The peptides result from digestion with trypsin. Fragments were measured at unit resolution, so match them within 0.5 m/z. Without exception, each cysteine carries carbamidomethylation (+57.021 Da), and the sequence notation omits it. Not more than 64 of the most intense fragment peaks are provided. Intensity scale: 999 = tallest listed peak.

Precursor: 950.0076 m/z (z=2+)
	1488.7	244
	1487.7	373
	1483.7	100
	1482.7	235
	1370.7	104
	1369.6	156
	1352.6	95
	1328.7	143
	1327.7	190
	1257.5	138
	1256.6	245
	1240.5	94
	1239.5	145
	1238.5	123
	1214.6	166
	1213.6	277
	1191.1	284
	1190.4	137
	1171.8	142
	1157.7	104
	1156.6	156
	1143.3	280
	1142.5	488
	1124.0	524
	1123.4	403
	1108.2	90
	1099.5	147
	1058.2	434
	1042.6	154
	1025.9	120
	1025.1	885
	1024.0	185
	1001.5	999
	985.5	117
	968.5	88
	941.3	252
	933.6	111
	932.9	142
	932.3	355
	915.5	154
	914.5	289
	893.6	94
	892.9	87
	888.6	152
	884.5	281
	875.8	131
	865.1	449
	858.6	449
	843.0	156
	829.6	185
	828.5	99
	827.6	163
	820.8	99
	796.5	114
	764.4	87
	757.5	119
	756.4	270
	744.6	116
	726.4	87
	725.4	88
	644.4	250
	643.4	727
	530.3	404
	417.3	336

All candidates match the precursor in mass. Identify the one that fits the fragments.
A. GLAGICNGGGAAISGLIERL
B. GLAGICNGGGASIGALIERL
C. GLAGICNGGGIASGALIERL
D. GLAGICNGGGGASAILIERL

D (GLAGICNGGGGASAILIERL). Count of matched b and y ions: 16 for A, 16 for B, 17 for C and 21 for D.

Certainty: firm
Assigned peaks:
417.3	y3
530.3	y4
643.4	y5
644.4	y5 13C
744.6	y15^2
756.4	y6
757.5	y6 13C
827.6	y7
828.5	y7 13C
829.6	y17^2
865.1	y18^2
884.5	b19^2
914.5	y8
915.5	y8 13C
968.5	y9-NH3
985.5	y9 or b12
1042.6	y10
1099.5	y11
1156.6	y12
1157.7	y12 13C
1213.6	y13
1214.6	y13 13C
1238.5	b15-H2O
1239.5	b15-NH3
1240.5	b15-NH3 13C
1256.6	b15
1257.5	b15 13C
1327.7	y14
1328.7	y14 13C
1352.6	b16-NH3
1369.6	b16
1370.7	b16 13C
1482.7	b17
1483.7	b17 13C
1487.7	y15
1488.7	y15 13C